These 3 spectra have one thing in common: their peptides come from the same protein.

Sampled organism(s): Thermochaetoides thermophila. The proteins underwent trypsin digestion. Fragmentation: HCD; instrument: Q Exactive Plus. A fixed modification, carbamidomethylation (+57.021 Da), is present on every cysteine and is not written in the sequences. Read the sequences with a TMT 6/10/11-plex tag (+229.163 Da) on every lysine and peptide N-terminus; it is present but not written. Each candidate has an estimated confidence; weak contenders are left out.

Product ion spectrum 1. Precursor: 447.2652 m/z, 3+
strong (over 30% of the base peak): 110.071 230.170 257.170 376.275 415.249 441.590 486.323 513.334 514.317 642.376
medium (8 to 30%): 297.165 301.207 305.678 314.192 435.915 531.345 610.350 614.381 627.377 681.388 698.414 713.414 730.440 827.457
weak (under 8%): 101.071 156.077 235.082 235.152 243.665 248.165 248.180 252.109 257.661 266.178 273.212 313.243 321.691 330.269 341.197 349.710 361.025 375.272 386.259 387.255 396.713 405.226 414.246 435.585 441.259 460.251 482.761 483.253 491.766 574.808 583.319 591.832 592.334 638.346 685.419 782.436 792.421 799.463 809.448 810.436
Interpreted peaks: 101.07 Imm-Q, 110.07 Imm-H, 230.17 cleaved tag, 252.11 internal-NH, 257.17 y2++, 273.21 a1, 301.21 b1, 305.68 y3-NH3++, 314.19 y3++, 341.20 y4-NH3++, 349.71 y4++, 376.28 y1, 387.26 a2, 405.23 y5-NH3++, 415.25 b2, 441.26 precursor-H2O+++, 441.59 precursor-NH3+++, 482.76 b7++, 486.32 a3, 513.33 y2, 514.32 b3, 610.35 y3-NH3, 614.38 a4, 627.38 y3, 642.38 b4, 681.39 y4-NH3, 685.42 a5, 698.41 y4, 713.41 b5, 799.46 a6, 809.45 b6-H2O, 810.44 b6-NH3, 827.46 b6
Ranking: {"ANVQANHK": "99%"}

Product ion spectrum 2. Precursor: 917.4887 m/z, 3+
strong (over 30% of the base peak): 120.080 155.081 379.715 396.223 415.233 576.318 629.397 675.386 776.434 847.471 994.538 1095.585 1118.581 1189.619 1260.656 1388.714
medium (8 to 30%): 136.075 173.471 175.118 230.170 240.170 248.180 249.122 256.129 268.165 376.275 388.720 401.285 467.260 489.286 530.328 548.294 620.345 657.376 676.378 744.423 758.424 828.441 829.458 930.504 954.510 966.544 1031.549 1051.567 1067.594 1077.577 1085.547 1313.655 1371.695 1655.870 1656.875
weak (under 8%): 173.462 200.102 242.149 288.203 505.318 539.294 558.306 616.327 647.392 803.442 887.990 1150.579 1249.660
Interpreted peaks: 120.08 Imm-F, 155.08 internal-PG, 175.12 y1, 200.10 internal-QA, 230.17 cleaved tag, 242.15 internal-IQ, 249.12 internal-FT, 256.13 internal-TPG, 268.17 internal-PGI, 288.20 y2, 396.22 internal-PGIQ, 401.29 y3, 467.26 internal-PGIQA, 489.29 b3, 530.33 y4, 558.31 b4-H2O, 576.32 b4, 629.40 y5, 647.39 a5, 657.38 b5-H2O, 675.39 b5, 744.42 y6, 758.42 b6-H2O, 776.43 b6, 828.44 y15++, 829.46 b7-H2O, 847.47 b7, 930.50 y7, 966.54 a8, 994.54 b8, 1031.55 y8, 1067.59 a9, 1077.58 b9-H2O, 1095.59 b9, 1118.58 y9, 1189.62 y10, 1249.66 b11, 1260.66 y11, 1371.70 y12-NH3, 1388.71 y12, 1655.87 y15, 1656.88 y15 isotope
Ranking: {"SATSVTAFTPGIQAASTWDVELIR": "99%"}

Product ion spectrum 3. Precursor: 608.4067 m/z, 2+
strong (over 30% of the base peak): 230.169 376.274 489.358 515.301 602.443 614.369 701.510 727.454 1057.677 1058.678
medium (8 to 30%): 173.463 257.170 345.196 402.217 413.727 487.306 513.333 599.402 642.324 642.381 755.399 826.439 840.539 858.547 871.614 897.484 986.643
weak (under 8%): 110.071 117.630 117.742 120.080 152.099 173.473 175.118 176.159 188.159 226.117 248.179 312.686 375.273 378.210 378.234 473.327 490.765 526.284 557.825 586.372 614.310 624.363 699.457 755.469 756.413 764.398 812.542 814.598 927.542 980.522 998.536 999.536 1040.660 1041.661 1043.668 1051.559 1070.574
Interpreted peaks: 230.17 cleaved tag, 345.20 b1, 376.27 y1, 402.22 b2, 487.31 a3, 489.36 y2, 515.30 b3, 586.37 a4, 599.40 precursor-H2O++, 602.44 y3, 614.37 b4, 699.46 a5, 701.51 y4, 727.45 b5, 812.54 a6, 814.60 y5, 840.54 b6, 871.61 y6
Ranking: {"DGIVLLK": "99%"}

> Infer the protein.
Beta-glucosidase cel3A (CTHT_0064940, G0SG40, Chaetomium thermophilum).

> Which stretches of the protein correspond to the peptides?
SATSVTAFTPGIQAASTWDVELIR (95-118), ANVQANHK (339-346), DGIVLLK (355-361).

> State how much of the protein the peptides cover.
39/734 residues (5%).